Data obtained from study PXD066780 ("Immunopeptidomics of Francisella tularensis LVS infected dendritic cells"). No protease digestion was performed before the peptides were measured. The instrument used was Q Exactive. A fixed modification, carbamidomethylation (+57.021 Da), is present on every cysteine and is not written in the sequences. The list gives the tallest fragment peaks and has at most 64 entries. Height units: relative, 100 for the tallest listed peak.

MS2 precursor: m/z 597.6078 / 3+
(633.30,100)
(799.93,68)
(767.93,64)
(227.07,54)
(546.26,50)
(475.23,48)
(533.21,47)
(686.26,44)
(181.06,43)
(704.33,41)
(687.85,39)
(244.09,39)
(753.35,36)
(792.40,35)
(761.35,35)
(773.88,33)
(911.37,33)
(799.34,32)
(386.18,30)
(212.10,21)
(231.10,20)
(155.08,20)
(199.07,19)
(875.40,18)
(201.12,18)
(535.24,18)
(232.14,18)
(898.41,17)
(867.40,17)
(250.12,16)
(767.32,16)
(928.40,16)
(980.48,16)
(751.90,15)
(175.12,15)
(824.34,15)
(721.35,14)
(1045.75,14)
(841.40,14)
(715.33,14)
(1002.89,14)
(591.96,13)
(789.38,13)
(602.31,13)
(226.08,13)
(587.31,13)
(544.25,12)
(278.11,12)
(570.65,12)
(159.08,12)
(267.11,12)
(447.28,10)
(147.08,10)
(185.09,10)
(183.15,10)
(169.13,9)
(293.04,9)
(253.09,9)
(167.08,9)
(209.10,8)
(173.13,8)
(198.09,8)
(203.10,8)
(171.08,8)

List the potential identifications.
EDGDMRLVNGASANEGR (confidence 99%)

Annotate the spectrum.
  175.12 y1
  227.07 b2-H2O
  232.14 y2
  475.23 y4
  535.24 b10-H2O^2
  546.26 y5
  633.30 y6
  686.26 b6-H2O
  687.85 y13^2
  704.33 y7
  761.35 y8
  773.88 y15^2
  799.34 b7-H2O
  875.40 y9
  898.41 b8-H2O